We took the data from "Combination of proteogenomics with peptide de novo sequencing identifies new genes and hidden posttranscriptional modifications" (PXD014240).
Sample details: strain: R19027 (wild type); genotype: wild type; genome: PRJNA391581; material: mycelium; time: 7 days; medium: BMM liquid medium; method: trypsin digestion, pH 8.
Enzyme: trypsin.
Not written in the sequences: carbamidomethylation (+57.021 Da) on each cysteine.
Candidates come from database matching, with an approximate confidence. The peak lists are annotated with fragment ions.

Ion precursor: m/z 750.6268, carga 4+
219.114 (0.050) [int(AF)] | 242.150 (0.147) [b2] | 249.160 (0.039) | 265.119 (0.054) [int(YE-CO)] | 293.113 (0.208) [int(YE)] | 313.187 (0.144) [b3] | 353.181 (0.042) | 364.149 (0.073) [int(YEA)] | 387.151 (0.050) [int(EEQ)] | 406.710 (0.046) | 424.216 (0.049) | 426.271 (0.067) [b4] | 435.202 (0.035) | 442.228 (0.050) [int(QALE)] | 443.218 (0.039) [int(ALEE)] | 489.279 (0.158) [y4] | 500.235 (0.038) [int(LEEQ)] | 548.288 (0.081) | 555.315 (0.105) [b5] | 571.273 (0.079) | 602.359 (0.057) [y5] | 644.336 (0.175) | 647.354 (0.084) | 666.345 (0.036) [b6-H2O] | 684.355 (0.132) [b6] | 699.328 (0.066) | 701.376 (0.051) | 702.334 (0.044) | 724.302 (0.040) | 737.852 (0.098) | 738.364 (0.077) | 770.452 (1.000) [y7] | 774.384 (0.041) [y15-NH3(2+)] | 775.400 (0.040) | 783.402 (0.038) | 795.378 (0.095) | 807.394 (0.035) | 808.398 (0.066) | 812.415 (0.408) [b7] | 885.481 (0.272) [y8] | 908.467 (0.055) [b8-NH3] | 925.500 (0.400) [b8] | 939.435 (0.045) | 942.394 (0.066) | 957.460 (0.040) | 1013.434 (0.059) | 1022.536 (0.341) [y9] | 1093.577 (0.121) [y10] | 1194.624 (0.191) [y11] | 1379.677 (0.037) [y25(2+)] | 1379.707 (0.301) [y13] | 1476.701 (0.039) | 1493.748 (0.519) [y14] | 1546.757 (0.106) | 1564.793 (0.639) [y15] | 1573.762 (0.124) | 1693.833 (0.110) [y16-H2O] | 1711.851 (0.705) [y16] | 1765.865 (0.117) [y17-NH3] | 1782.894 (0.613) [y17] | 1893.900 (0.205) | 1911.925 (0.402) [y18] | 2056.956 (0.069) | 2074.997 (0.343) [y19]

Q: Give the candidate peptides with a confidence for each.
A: IQALEEQLYEAFANGQTAHDPALSLNR
Confidence: near certain
Alternative assignments: n/a